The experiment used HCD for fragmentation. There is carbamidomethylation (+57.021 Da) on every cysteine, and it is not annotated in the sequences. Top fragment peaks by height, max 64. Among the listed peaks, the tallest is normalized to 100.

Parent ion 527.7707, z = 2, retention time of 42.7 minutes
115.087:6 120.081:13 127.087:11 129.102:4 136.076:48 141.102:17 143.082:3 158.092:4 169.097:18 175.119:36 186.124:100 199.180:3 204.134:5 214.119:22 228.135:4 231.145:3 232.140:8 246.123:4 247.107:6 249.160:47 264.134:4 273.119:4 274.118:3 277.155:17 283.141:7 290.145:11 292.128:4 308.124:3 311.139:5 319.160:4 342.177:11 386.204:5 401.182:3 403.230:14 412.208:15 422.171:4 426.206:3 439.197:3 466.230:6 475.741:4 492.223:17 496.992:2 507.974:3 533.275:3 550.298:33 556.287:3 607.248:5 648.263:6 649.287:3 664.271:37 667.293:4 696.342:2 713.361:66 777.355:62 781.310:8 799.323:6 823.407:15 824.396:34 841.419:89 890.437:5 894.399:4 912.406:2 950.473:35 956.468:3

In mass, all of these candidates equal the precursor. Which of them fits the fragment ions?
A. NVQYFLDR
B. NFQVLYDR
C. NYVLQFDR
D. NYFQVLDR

The answer is NVQYFLDR, option A. Matched b and y ions: 8 for A, 2 for B, 3 for C and 3 for D.

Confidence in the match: almost certain
Identified fragments: y1 at 175.119, y2 at 290.145, y3 at 403.230, y4 at 550.298, y5 at 713.361, y6 at 841.419, b2 at 214.119, b3 at 342.177, y1-NH3 at 158.092, y2-NH3 at 273.119, y3-NH3 at 386.204, y4-NH3 at 533.275, y5-NH3 at 696.342, y6-H2O at 823.407, y6-NH3 at 824.396, y6-H2O(2+) at 412.208, a2 at 186.124, int VQ at 228.135, int QY-CO at 264.134, int QY at 292.128, int YF at 311.139, int QYF at 439.197, immonium F at 120.081, immonium Y at 136.076